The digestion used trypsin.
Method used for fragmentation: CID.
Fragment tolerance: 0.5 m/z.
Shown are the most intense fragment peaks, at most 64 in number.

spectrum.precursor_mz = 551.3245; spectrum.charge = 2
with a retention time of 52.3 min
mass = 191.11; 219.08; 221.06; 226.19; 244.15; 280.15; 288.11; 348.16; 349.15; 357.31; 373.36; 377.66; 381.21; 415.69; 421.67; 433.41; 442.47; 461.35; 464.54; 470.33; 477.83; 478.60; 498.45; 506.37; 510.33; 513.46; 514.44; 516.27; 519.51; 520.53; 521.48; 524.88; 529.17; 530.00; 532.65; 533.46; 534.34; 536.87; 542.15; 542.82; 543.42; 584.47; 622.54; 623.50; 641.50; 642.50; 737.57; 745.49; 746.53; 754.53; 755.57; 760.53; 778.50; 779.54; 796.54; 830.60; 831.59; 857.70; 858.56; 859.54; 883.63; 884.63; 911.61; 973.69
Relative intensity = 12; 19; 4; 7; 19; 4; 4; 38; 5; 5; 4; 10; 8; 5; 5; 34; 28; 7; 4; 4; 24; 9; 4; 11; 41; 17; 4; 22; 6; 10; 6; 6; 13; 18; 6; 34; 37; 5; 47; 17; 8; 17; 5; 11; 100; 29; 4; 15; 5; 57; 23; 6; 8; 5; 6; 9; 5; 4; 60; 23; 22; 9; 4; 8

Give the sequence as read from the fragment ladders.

Converting the precursor at m/z 551.3245 (2+) to neutral mass gives 1100.634 Da.

y-ion series, C-terminus onward, starting at 19.018 (water plus a proton):
y2 244.15: +225.13 = a gap (could be K/Q + P, in either order)
y3 357.31: +113.16 = L/I
y4 513.46: +156.15 = R
y5 584.47: +71.01 = A
y6 641.50: +57.03 = G
y7 754.53: +113.03 = L/I
y8 883.63: +129.10 = E
Going from the last y ion to the whole peptide (MH+): 218.01 = a gap (could be A + F, or A + M(+15.99), or M + S, in either order)

From a start of one proton (1.007), the b ions read from the N-terminal end:
b2 219.08: +218.07 = a gap (could be A + F, or A + M(+15.99), or M + S, in either order)
b3 348.16: +129.08 = E
b4 461.35: +113.19 = L/I
b? 745.49: +284.14 = a gap (could be F + H, or H + M(+15.99), or K/Q + R, in either order)
b? 858.56: +113.07 = L/I
From the final b ion to the whole peptide (MH+ minus water): 225.07 = a gap (could be K/Q + P, in either order)

What the steps support is <gap 218.07>ELGARL<gap 225.13>; they leave the rest open. L stands for leucine or isoleucine, which have the same mass.

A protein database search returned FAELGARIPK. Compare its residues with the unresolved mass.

218.07 = FA (calculated 218.106)
225.13 = PK (calculated 225.148)
Peptide mass: 1100.634 Da (calculated).

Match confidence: near certain, 99%
Marked peaks: y2 244.15, y3 357.31, y4 513.46, y5 584.47, y6 641.50, y7 754.53, y8 883.63, y8²⁺ 442.47, y9²⁺ 477.83, b2 219.08, b3 348.16, b4 461.35, b7 745.49, b8 858.56, y2-H2O 226.19, y6-H2O 623.50, y7-NH3 737.57, a2 191.11, a8 830.60, a4 or y8-H2O²⁺ 433.41, parent-H2O²⁺ 542.15, y4 iso1 514.44, y6 iso1 642.50, b7 iso1 746.53, y7 iso1 755.57, b8 iso1 859.54, y8 iso1 884.63